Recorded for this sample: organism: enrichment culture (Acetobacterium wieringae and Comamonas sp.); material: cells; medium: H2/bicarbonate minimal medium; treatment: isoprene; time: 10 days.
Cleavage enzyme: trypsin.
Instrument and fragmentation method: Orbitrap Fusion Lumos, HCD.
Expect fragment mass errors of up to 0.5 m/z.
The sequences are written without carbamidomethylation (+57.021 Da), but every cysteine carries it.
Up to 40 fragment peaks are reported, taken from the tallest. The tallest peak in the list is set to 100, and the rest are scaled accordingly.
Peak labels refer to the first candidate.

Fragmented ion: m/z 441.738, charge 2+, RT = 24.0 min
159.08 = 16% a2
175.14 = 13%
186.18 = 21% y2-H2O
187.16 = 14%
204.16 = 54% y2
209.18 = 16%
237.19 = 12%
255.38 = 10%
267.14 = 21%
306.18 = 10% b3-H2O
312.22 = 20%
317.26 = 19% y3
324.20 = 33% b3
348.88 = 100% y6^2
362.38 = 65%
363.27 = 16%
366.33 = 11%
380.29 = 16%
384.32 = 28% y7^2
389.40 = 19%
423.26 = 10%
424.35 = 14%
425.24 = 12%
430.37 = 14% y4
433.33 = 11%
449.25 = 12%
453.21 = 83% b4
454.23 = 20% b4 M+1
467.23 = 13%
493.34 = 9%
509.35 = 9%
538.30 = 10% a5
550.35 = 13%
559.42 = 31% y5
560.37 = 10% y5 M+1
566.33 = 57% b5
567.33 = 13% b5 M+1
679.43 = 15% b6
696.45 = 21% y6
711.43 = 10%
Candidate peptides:
* DAHEIIGK (0.99)
Modified residues: none | Formula: C38H63N11O13 | Calculated monoisotopic mass: 881.4607 Da | Explained intensity: 62% | Cleavages seen: 6 of 7 | Order not shown by the fragments: G7-K8